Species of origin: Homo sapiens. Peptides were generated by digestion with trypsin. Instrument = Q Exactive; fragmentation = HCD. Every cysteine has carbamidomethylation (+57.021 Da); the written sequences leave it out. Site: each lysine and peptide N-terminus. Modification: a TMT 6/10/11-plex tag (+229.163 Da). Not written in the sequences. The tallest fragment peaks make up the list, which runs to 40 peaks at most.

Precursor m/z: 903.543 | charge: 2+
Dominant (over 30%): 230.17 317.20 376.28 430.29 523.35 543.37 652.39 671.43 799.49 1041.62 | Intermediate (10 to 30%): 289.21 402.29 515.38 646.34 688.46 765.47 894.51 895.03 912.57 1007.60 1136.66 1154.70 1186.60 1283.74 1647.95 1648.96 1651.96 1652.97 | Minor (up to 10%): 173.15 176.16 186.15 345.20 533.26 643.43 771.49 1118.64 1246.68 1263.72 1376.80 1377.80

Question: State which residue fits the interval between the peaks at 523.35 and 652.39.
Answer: The step is 129.04; glutamate (E) has residue mass 129.04 and matches it.

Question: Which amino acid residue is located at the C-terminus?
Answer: K (lysine).

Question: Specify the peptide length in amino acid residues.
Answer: The peptide is 11 residues long.

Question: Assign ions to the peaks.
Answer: 376.28 = y1 +K | 523.35 = y2 +F | 652.39 = y3 +E | 765.47 = y4 +I | 894.51 = y5 +E | 1007.60 = y6 +L | 1263.72 = y8 +QQ | 1376.80 = y9 +L | 317.20 = b1 +S | 430.29 = b2 +I | 543.37 = b3 +L | 671.43 = b4 +Q | 799.49 = b5 +Q | 912.57 = b6 +L | 1041.62 = b7 +E | 1154.70 = b8 +I | 1283.74 = b9 +E | 1246.68 = y8-NH3 | 289.21 = a1 | 402.29 = a2 | 515.38 = a3 | 643.43 = a4 | 771.49 = a5 | 895.03 = precursor-NH3²⁺ | 230.17 = tag ion | 1377.80 = y9+i

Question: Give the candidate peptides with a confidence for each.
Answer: SILQQLEIEFK (99%)

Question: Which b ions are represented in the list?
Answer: b1, b2, b3, b4, b5, b6, b7, b8 and b9.

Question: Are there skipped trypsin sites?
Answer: No.

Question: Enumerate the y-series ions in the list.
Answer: y1, y2, y3, y4, y5, y6, y8 and y9.